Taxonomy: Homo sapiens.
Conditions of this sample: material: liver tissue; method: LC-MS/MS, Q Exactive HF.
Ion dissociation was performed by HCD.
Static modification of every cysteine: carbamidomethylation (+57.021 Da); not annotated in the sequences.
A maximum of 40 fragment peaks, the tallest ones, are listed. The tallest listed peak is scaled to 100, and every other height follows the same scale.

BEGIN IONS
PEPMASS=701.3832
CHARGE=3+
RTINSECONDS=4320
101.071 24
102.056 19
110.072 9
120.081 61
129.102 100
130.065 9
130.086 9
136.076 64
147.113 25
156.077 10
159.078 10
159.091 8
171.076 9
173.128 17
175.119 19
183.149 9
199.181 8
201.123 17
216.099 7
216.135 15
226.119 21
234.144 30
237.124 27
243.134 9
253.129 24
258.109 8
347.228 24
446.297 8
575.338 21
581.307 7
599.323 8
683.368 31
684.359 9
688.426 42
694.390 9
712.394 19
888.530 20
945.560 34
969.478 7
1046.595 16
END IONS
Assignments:
| m/z | ion |
|---|---|
| 101.071 | imm(Q) |
| 102.056 | imm(E) |
| 129.102 | y1-H2O |
| 130.086 | y1-NH3 |
| 147.113 | y1 |
| 159.078 | b2 |
| 216.135 | y2-H2O |
| 234.144 | y2 |
| 347.228 | y3 |
| 446.297 | y4 |
| 575.338 | y5 |
| 581.307 | b6-H2O |
| 599.323 | b6 |
| 688.426 | y6 |
| 694.390 | b7-H2O |
| 712.394 | b7 |
| 888.530 | y8 |
| 945.560 | y9 |
| 1046.595 | y10 |
Suggested sequence: ASKPQSIQESTGSIIEVLSK, almost certain
Modifications: none
Formula: C90H156N24O33
Share of listed intensity explained: 54%
Bonds covered: 12 of 19
Measured neutral mass: 2101.128 Da
Residues whose order the peaks leave open: A1-S2, K3-S6, Q8-S10, S13-I14